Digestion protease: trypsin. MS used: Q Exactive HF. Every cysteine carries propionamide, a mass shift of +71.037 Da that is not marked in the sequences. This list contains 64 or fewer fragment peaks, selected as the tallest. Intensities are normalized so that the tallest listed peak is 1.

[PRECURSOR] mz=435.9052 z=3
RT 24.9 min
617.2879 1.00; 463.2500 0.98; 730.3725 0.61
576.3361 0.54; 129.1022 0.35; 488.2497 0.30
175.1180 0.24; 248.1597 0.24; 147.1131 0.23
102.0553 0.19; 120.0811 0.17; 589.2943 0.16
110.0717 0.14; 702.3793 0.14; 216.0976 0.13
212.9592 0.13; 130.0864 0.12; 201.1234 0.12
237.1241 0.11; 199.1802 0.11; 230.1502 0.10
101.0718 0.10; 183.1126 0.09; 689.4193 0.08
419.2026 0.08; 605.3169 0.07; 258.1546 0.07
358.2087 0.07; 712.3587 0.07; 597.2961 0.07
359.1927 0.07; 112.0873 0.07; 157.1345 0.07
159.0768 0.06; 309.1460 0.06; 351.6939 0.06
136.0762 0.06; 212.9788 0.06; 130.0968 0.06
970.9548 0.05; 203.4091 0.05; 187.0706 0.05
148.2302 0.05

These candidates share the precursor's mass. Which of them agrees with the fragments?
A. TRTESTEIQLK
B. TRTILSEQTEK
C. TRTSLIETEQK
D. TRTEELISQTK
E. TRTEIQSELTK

D
Matched fragment ions of the b and y series: 3 for A, 2 for B, 2 for C, 10 for D and 4 for E.

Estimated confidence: 0.99
Fragment assignments: 101.0718 is immonium Q; 102.0553 is immonium E; 112.0873 is immonium R-NH3; 129.1022 is y1-H2O; 130.0864 is y1-NH3; 147.1131 is y1; 183.1126 is internal IS-H2O; 201.1234 is internal IS; 216.0976 is internal SQ; 230.1502 is y2-H2O; 248.1597 is y2; 258.1546 is b2; 309.1460 is b5++; 358.2087 is y3-H2O; 359.1927 is y3-NH3; 463.2500 is y4; 488.2497 is b4; 576.3361 is y5; 589.2943 is a5; 617.2879 is b5; 689.4193 is y6; 702.3793 is a6; 712.3587 is b6-H2O; 730.3725 is b6